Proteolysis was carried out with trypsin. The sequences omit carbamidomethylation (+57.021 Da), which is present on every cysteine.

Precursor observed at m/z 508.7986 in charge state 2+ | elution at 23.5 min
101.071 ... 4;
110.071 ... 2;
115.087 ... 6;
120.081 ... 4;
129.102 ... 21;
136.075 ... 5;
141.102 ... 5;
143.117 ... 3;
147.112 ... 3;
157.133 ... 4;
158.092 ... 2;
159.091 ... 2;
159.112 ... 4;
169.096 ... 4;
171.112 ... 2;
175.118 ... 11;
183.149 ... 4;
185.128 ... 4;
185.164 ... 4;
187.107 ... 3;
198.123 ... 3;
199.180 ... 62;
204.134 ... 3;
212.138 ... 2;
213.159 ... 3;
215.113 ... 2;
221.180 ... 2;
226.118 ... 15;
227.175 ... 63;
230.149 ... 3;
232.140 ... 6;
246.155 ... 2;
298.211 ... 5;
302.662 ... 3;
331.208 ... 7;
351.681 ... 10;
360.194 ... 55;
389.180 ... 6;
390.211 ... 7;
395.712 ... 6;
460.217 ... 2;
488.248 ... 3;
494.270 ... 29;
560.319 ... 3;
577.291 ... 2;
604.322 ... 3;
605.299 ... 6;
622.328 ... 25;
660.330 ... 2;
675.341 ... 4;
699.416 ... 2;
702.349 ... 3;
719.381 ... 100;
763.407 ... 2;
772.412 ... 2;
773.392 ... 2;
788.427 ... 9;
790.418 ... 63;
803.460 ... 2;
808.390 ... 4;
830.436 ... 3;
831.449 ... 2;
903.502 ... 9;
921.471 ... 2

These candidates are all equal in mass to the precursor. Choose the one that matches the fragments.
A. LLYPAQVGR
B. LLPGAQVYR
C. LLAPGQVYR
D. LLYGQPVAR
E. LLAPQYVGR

Which one? E, LLAPQYVGR.

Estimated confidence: very strong
Annotation: 175.118 -> y1 +R; 232.140 -> y2 +G; 331.208 -> y3 +V; 494.270 -> y4 +Y; 622.328 -> y5 +Q; 719.381 -> y6 +P; 360.194 -> y6++; 790.418 -> y7 +A; 395.712 -> y7++; 903.502 -> y8 +L; 227.175 -> b2 +LL; 298.211 -> b3 +A; 158.092 -> y1-NH3; 215.113 -> y2-NH3; 605.299 -> y5-NH3; 702.349 -> y6-NH3; 351.681 -> y6-NH3++; 773.392 -> y7-NH3; 199.180 -> a2; 141.102 -> AP-CO internal; 157.133 -> LA-CO internal; 169.096 -> AP internal; 185.128 -> LA internal; 198.123 -> PQ-CO internal; 226.118 -> PQ internal; 389.180 -> PQY internal; 460.217 -> APQY internal; 488.248 -> PQYV internal; 101.071 -> immonium Q; 136.075 -> immonium Y